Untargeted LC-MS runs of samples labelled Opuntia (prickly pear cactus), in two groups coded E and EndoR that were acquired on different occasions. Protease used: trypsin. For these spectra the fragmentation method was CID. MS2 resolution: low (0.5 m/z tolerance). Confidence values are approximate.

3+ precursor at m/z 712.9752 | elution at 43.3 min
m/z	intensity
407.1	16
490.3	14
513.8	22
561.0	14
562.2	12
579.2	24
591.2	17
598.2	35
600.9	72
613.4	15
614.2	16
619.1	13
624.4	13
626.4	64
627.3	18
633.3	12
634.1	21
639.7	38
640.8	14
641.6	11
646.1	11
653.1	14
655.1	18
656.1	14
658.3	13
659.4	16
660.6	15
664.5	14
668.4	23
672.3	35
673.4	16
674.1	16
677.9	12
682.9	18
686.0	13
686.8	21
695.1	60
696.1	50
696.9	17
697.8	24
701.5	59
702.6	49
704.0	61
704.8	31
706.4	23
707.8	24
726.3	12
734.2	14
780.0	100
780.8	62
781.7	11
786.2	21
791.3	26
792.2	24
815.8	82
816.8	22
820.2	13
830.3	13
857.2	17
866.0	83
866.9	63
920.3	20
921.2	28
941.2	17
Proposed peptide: YGWTAFC[+57.0215]GPAGPHGQASC[+57.0215]GR [very high]
Elemental formula: C92H129N29O27S2; Calculated mass: 2135.9054 Da; Backbone bonds with an ion: 9 of 19; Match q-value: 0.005; Residues the ladder does not order: Y1-G2, P9-A10, G11-P12, H13-R20
Matched peaks: 407.1 b3 | 490.3 b4-H2O | 513.8 y10²⁺ | 579.2 b5 | 598.2 y12²⁺ | 626.4 y13²⁺ | 633.3 b12²⁺ | 639.7 y18³⁺ | 706.4 y14²⁺ | 726.3 b6 | 780.0 y15²⁺ | 815.8 y16²⁺ | 866.0 y17²⁺